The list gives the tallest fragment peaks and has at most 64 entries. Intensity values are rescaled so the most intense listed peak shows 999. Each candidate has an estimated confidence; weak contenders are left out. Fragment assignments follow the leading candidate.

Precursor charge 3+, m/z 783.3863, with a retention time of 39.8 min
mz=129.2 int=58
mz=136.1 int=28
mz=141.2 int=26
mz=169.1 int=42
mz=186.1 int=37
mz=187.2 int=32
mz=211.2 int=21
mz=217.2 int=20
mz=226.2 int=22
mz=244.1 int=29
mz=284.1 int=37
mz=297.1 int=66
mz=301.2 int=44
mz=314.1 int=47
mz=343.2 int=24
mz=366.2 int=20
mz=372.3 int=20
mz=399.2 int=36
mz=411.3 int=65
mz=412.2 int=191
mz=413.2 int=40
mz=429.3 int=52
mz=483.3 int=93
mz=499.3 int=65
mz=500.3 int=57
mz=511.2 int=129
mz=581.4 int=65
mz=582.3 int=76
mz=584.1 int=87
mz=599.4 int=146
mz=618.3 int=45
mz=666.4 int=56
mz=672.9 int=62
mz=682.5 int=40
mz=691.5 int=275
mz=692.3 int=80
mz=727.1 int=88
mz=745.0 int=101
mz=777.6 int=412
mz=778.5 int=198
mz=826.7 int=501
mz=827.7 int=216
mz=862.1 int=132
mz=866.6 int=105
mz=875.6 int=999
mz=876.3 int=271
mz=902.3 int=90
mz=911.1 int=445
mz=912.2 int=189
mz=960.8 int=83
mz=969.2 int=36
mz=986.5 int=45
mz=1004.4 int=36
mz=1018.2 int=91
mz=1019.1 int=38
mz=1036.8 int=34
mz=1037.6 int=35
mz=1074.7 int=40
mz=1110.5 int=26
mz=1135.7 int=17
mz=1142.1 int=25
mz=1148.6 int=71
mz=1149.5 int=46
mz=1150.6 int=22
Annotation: 244.1: y2 +PK, 301.2: y3 +G, 499.3: y5 +PT, 666.4: y6 +S(ph), 1148.6: y10, 672.9: y12^2 +PV, 875.6: y16^2, 584.1: y16^3, 911.1: y17^2 +A, 960.8: y18^2 +V, 1018.2: y19^2 +D, 1110.5: y21^2 +GQ, 186.1: b2 +QG, 314.1: b3 +Q, 429.3: b4 +D, 599.4: b6 +VA, 1004.4: b10, 129.2: y1-H2O, 226.2: y2-H2O, 284.1: y3-NH3, 866.6: y16-H2O^2, 862.1: y17-H3PO4^2, 969.2: y19-H3PO4^2, 169.1: b2-NH3, 297.1: b3-NH3, 412.2: b4-NH3, 511.2: b5-NH3, 581.4: b6-H2O, 582.3: b6-NH3, 986.5: b10-H2O, 826.7: y15^2 or y16-H3PO4^2, 902.3: y17-H2O^2 or y17-NH3^2, 777.6: parent-H2O^3, 1149.5: y10 M+1
Match: QGQDVAPPPNPVPQRTS(ph)PTGPK
How sure: 0.90
Other possibilities: QGQDVAPPPNPVPQRT(ph)SPTGPK (0.05)
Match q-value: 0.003 | Observed mass: 2347.137 Da | Stretches of unproven order: P7-N10, P11-V12, P13-T16, P18-T19, P21-K22

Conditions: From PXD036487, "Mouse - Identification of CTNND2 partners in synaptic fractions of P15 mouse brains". Material from Mus musculus was analysed. Experimental condition: strain: Swiss; material: brain synaptic membrane fraction; time: postnatal day 15. Enzyme: trypsin. Mass spectrometer: Orbitrap Fusion. Fragmentation method: HCD. Fragment m/z values are accurate only to about 0.5.